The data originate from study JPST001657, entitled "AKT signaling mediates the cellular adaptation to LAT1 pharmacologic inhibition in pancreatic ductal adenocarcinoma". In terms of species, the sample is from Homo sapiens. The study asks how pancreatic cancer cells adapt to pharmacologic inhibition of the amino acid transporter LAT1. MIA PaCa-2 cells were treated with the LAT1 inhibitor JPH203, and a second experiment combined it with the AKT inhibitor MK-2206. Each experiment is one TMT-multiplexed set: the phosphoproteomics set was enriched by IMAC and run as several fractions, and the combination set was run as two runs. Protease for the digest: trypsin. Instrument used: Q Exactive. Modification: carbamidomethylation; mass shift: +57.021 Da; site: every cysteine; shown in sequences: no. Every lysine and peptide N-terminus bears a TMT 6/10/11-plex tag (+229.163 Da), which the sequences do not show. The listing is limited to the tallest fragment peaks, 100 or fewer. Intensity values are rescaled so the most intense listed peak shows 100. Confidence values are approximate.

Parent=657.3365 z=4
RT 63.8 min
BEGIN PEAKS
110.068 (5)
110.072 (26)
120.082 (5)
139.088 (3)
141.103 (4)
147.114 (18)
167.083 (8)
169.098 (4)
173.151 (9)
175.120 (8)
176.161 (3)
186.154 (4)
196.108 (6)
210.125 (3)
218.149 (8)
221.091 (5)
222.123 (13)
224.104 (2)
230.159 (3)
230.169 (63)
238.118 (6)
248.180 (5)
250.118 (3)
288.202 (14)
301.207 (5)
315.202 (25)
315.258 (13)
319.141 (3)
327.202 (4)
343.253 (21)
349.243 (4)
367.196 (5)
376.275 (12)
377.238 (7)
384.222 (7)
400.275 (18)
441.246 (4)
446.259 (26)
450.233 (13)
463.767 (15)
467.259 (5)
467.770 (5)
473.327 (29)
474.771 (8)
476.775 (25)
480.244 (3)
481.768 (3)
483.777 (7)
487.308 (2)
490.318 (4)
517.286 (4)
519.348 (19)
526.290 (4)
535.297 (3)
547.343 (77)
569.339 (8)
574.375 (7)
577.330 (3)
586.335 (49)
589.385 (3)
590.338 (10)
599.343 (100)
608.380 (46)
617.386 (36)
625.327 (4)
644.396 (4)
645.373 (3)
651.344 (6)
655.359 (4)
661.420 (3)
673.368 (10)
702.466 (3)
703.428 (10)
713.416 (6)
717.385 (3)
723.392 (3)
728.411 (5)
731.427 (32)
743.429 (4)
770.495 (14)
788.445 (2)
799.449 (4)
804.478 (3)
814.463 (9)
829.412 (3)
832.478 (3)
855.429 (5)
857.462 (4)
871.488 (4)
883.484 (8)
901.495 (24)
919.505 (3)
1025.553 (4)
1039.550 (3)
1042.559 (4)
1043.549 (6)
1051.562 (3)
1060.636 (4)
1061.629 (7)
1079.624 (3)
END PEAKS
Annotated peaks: no ion series assigned
Putative peptide: unidentified